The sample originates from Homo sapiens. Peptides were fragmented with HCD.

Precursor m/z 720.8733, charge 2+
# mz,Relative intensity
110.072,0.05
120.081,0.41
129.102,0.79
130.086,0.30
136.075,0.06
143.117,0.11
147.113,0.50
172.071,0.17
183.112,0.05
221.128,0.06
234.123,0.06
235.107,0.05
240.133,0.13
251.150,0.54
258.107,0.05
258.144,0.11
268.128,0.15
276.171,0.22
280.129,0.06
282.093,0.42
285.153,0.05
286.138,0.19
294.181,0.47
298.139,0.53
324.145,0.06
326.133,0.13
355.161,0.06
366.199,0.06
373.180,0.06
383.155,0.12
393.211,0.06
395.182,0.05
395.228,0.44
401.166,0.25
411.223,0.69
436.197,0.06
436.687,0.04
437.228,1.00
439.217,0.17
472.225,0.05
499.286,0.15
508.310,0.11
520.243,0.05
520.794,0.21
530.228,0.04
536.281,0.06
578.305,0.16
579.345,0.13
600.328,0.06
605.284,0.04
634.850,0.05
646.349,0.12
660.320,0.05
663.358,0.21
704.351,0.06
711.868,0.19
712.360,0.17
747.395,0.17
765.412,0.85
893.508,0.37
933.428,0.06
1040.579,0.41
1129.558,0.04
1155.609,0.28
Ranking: {"N(+0.98)GIDFKGEAITFK": "99%"}
Precursor error: +1.7 ppm
Cleavages seen: 11 of 12
Neutral mass: 1439.732 Da
Stretches of unproven order: G7-E8
What each peak is: 120.08 imm. F, 129.10 y1-H2O, 130.09 y1-NH3, 147.11 y1, 258.11 int GEA, 258.14 a3, 268.13 b3-H2O, 276.17 y2-H2O, 286.14 b3, 294.18 y2, 383.16 b4-H2O, 395.23 y3, 401.17 b4, 508.31 y4, 520.79 y9^2, 530.23 b5-H2O, 578.31 y10^2, 579.35 y5, 634.85 y11^2, 663.36 y12^2, 711.87 parent-H2O^2, 712.36 parent-NH3^2, 747.40 y7-H2O, 765.41 y7, 893.51 y8, 933.43 b9, 1040.58 y9, 1129.56 b11-H2O, 1155.61 y10